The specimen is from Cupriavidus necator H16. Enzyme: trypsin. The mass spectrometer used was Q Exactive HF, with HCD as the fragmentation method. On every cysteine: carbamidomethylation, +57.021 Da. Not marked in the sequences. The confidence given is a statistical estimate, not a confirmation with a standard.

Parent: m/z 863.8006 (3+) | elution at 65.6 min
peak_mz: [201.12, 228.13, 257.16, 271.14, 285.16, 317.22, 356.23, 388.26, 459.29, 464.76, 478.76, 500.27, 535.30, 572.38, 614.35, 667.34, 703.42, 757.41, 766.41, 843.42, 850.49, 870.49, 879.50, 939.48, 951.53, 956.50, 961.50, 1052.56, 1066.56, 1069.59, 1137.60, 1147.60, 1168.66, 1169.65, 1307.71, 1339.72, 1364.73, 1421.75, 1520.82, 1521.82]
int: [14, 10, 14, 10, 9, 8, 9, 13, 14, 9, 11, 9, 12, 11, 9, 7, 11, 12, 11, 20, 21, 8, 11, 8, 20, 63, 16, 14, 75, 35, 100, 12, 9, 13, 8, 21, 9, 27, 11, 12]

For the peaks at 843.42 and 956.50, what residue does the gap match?
Difference 113.08, in line with leucine or isoleucine (L/I) (residue mass 113.08).

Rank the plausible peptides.
SLADKVDNLIVGGGIAN(deam)TFMLAAGLK - near certain

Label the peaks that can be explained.
201.12,b2
228.13,NL internal
271.14,VGGG internal
285.16,GGGI internal
317.22,y3
388.26,y4
459.29,y5
478.76,b9 2+
535.30,b10 2+
572.38,y6
614.35,b6
703.42,y7
843.42,b8
850.49,y8
939.48,b9-NH3
951.53,y9
956.50,b9
1052.56,b10-NH3
1066.56,y10
1069.59,b10
1137.60,y11
1168.66,b11
1307.71,y13
1339.72,b14
1364.73,y14
1421.75,y15
1520.82,y16
1521.82,y16 isotope

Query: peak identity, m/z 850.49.
m/z 850.49 corresponds to y8, i.e. the last 8 residues (FMLAAGLK), charge 1+.

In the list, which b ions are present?
b2, b6, b8, b9, b10, b11 and b14.

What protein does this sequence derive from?
Phosphoglycerate kinase, chromosomal (cbbKC, P50319), residues 224 to 249; the same sequence is also encoded elsewhere (other genes: 1).

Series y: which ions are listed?
y3, y4, y5, y6, y7, y8, y9, y10, y11, y13, y14, y15 and y16.